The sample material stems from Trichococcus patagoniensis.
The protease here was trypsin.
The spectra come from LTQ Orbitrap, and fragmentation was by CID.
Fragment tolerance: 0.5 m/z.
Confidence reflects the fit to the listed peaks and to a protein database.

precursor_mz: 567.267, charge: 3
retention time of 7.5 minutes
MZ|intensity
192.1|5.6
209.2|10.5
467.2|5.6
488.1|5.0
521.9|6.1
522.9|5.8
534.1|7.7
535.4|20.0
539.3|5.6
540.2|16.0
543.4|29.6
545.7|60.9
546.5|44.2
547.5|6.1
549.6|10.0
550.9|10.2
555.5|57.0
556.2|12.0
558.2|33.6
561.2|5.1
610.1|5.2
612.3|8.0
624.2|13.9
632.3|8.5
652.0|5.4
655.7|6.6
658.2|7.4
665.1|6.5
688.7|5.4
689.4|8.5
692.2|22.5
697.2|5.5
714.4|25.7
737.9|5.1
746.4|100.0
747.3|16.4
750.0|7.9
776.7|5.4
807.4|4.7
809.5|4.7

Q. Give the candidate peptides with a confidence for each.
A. AHDENNQAKM(+15.99)GDVVR (confident)

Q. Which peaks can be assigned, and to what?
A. 692.2 y6; 624.2 y11++; 746.4 y13++ +DE; 209.2 b2 +AH; 809.5 b7; 539.3 a5